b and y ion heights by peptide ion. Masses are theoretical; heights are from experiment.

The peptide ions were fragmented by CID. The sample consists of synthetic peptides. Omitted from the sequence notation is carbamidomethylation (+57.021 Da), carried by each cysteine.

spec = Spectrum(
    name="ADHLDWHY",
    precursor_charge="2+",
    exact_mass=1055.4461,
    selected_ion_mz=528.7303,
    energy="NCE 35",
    mz=[182.081, 319.140, 324.130, 435.698, 437.214, 438.193, 493.212, 505.219, 552.241, 620.246, 733.330, 738.321, 870.389, 875.379],
    int=[5, 10, 37, 100, 12, 49, 9, 58, 56, 24, 23, 6, 3, 6],
    ion=["y1", "y2", "b3", "y6++", "b4", "b7++", "y7++", "y3", "b5", "y4", "y5", "b6", "y6", "b7"]
)

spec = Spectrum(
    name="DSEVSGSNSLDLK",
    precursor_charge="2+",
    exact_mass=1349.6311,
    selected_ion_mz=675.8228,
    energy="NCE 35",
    mz=[203.066, 260.197, 332.109, 375.224, 431.177, 488.308, 510.272, 518.209, 575.231, 618.309, 662.263, 689.383, 776.306, 833.436, 863.338, 920.468, 976.422, 1019.537, 1091.449, 1148.579, 1204.533],
    int=[1, 6, 18, 13, 24, 5, 5, 15, 16, 2, 9, 9, 15, 47, 3, 100, 10, 22, 9, 2, 11],
    ion=["b2", "y2", "b3", "y3", "b4", "y4", "y10++", "b5", "b6", "y12++", "b7", "y6", "b8", "y8", "b9", "y9", "b10", "y10", "b11", "y11", "b12"]
)

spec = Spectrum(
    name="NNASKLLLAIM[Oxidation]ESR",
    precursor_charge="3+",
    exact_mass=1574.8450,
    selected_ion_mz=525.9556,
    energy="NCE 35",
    mz=[175.119, 229.093, 258.132, 262.151, 269.618, 300.130, 314.674, 326.160, 361.679, 371.216, 387.162, 391.194, 418.221, 427.758, 463.277, 474.763, 515.257, 519.819, 531.305, 538.229, 593.337, 595.352, 628.341, 638.868, 651.313, 657.858, 674.387, 701.374, 722.350, 731.408, 741.425, 835.434, 854.509, 925.547, 1038.631, 1061.602],
    int=[7, 4, 2, 19, 11, 8, 7, 42, 54, 13, 2, 43, 100, 36, 94, 17, 25, 15, 65, 94, 28, 4, 15, 6, 80, 31, 30, 38, 61, 25, 28, 14, 22, 21, 3, 1],
    ion=["y1", "b2", "b5++", "y2", "y4++", "b3", "b6++", "y5++", "y6++", "b7++", "b4", "y3", "y7++", "b8++", "b9++", "y8++", "b5", "b10++", "y9++", "y4", "b11++", "y10++", "b6", "y11++", "y5", "b12++", "y12++", "b13++", "y6", "y13++", "b7", "y7", "b8", "b9", "b10", "y9"]
)

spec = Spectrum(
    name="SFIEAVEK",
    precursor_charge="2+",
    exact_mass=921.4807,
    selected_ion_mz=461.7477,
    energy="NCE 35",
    mz=[147.113, 235.108, 276.155, 344.697, 348.192, 375.224, 418.232, 446.261, 477.234, 548.271, 575.304, 647.340, 688.388, 776.383],
    int=[1, 37, 2, 6, 9, 3, 4, 8, 3, 2, 29, 2, 100, 2],
    ion=["y1", "b2", "y2", "y6++", "b3", "y3", "y7++", "y4", "b4", "b5", "y5", "b6", "y6", "b7"]
)

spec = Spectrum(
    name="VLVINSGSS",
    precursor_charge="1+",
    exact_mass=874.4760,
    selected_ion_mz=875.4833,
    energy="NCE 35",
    mz=[312.228, 425.312, 451.178, 539.355, 564.262, 626.387, 663.331, 683.409, 770.441, 776.415],
    int=[14, 16, 31, 41, 80, 39, 43, 38, 100, 6],
    ion=["b3", "b4", "y5", "b5", "y6", "b6", "y7", "b7", "b8", "y8"]
)

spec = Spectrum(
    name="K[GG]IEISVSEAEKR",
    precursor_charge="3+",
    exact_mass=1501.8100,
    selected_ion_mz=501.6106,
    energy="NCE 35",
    mz=[152.111, 175.119, 216.632, 252.150, 299.682, 303.214, 316.672, 343.198, 356.229, 360.188, 392.732, 409.722, 432.257, 436.248, 453.238, 485.272, 509.780, 536.288, 574.301, 598.356, 600.809, 630.843, 632.336, 664.856, 685.388, 719.368, 784.456, 818.437, 871.488, 905.469, 1000.531, 1071.568, 1200.611],
    int=[1, 9, 1, 7, 5, 38, 5, 2, 14, 29, 3, 8, 13, 4, 18, 12, 15, 3, 100, 8, 5, 40, 20, 2, 17, 36, 12, 4, 2, 6, 3, 1, 2],
    ion=["y2++", "y1", "y3++", "y4++", "b4++", "y2", "y5++", "b5++", "b2", "y6++", "b6++", "y7++", "y3", "b7++", "y8++", "b3", "y9++", "b9++", "y10++", "b4", "b10++", "y11++", "y5", "b11++", "b5", "y6", "b6", "y7", "b7", "y8", "b8", "b9", "b10"]
)

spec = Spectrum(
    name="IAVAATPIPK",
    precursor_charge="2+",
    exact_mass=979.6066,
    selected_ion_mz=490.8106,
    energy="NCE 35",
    mz=[185.128, 244.166, 278.179, 284.197, 355.234, 398.750, 426.271, 434.269, 454.302, 527.319, 555.350, 624.372, 626.387, 697.424, 737.456, 796.493, 834.508, 867.530],
    int=[34, 26, 2, 25, 27, 50, 53, 19, 21, 10, 92, 2, 100, 62, 33, 59, 2, 4],
    ion=["b2", "y2", "y5++", "b3", "b4", "y8++", "b5", "y9++", "y4", "b6", "y5", "b7", "y6", "y7", "b8", "y8", "b9", "y9"]
)

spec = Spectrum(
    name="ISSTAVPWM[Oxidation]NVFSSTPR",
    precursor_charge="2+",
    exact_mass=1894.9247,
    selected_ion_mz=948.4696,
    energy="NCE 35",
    mz=[272.172, 454.235, 460.240, 547.283, 559.309, 669.319, 694.352, 718.853, 754.372, 793.420, 804.896, 842.441, 848.412, 907.463, 989.476, 1054.499, 1202.587, 1240.578, 1337.631, 1349.656, 1436.699],
    int=[1, 1, 5, 4, 13, 5, 4, 3, 1, 7, 2, 2, 4, 6, 1, 2, 2, 2, 100, 3, 6],
    ion=["y2", "y8++", "b5", "y5", "b6", "y11++", "y6", "y12++", "y13++", "y7", "y14++", "b8", "y15++", "y8", "b9", "y9", "b11", "y10", "y11", "b12", "y12"]
)

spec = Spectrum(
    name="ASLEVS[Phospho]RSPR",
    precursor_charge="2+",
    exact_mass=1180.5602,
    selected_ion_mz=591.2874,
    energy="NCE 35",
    mz=[175.119, 272.172, 341.655, 359.204, 391.189, 401.203, 412.189, 455.705, 500.271, 504.232, 512.253, 515.305, 555.769, 667.270, 682.303, 781.372, 823.371, 910.403, 1007.456, 1023.498],
    int=[13, 100, 7, 26, 9, 17, 6, 18, 17, 24, 91, 80, 27, 7, 30, 22, 16, 72, 21, 3],
    ion=["y1", "y2", "y5++", "y3", "y6++", "b4", "b7++", "b8++", "b5", "b9++", "y8++", "y4", "y9++", "b6", "y5", "y6", "b7", "b8", "b9", "y8"]
)

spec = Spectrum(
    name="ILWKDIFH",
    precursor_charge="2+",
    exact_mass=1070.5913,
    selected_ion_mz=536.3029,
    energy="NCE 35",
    mz=[156.077, 227.175, 271.178, 303.145, 385.234, 413.255, 416.229, 423.219, 479.761, 531.256, 541.350, 656.377, 659.351, 769.461, 845.430, 916.529, 958.515],
    int=[12, 17, 1, 13, 2, 10, 14, 100, 45, 4, 1, 14, 34, 10, 100, 38, 6],
    ion=["y1", "b2", "b4++", "y2", "b6++", "b3", "y3", "y6++", "y7++", "y4", "b4", "b5", "y5", "b6", "y6", "b7", "y7"]
)

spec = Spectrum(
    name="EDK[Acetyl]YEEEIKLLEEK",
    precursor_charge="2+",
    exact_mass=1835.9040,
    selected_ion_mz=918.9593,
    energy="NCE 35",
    mz=[276.155, 405.198, 415.182, 483.190, 518.282, 578.246, 630.340, 631.366, 707.288, 711.872, 759.461, 796.924, 836.331, 845.907, 854.438, 872.545, 965.373, 1001.588, 1078.458, 1130.630, 1206.552, 1259.673, 1319.637, 1422.736, 1432.721, 1561.763, 1690.806],
    int=[5, 8, 14, 1, 18, 4, 2, 28, 6, 6, 39, 100, 6, 3, 19, 26, 11, 21, 17, 41, 2, 46, 16, 32, 15, 15, 8],
    ion=["y2", "y3", "b3", "b7++", "y4", "b4", "y10++", "y5", "b5", "y11++", "y6", "y12++", "b6", "b13++", "y13++", "y7", "b7", "y8", "b8", "y9", "b9", "y10", "b10", "y11", "b11", "b12", "b13"]
)

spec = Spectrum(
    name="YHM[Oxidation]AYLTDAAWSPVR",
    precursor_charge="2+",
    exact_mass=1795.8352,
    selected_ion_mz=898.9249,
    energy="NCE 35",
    mz=[301.130, 371.240, 448.165, 448.702, 458.272, 519.202, 644.352, 682.265, 713.808, 715.389, 748.864, 762.335, 786.426, 795.349, 817.393, 1002.500, 1011.424, 1082.461, 1115.584, 1153.498, 1278.648, 1339.578, 1349.685, 1426.610, 1496.720, 1622.731],
    int=[61, 26, 28, 4, 78, 30, 52, 48, 4, 41, 4, 4, 91, 59, 61, 100, 33, 22, 96, 35, 72, 54, 74, 20, 91, 7],
    ion=["b2", "y3", "b3", "b7++", "y4", "b4", "y5", "b5", "b12++", "y6", "y13++", "b13++", "y7", "b6", "y14++", "y9", "b8", "b9", "y10", "b10", "y11", "b11", "y12", "b12", "y13", "b14"]
)